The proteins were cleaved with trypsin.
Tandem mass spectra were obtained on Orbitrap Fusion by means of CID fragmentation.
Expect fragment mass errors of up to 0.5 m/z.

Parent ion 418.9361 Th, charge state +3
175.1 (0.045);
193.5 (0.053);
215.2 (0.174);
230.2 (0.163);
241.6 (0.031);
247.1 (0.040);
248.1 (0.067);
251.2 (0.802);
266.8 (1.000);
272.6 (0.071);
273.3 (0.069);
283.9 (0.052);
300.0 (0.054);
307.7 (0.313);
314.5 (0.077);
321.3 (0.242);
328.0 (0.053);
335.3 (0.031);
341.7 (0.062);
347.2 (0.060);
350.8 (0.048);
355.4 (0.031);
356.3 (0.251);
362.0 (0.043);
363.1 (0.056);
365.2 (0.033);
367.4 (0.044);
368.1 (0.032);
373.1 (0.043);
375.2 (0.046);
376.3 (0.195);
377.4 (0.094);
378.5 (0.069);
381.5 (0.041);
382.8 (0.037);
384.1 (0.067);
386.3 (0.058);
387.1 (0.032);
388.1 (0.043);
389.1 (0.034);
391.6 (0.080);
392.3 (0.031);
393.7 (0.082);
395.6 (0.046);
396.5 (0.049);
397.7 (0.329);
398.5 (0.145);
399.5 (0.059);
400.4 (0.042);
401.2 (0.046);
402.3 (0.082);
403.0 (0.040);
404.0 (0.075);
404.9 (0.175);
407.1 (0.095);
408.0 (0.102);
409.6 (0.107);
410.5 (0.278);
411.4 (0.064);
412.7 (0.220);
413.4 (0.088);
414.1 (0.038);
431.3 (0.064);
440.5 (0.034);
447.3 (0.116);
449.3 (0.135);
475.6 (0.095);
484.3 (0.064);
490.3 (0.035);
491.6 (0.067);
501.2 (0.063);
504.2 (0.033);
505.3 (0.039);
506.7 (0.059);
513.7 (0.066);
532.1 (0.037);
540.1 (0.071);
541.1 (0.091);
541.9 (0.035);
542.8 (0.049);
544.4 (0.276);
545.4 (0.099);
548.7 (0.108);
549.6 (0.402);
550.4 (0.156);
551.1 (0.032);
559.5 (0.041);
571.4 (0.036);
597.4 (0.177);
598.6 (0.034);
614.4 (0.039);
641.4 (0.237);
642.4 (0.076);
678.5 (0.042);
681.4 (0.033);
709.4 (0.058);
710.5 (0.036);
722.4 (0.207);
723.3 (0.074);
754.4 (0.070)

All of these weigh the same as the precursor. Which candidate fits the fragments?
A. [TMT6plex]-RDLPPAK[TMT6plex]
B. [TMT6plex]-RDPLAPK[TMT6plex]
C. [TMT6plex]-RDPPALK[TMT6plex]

A, [TMT6plex]-RDLPPAK[TMT6plex]. The b and y ion matches total 17 for A, 14 for B and 11 for C.

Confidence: firm, 99%
Peak identities:
251.2,b2^2
307.7,b3^2
544.4,y3
356.3,b4^2
321.3,y4^2
641.4,y4
376.3,y1
597.4,b3-NH3
404.9,b5^2
447.3,y2
545.4,y3 13C
642.4,y4 13C
754.4,y5
501.2,b2
386.3,b1
614.4,b3
598.6,b3-NH3 13C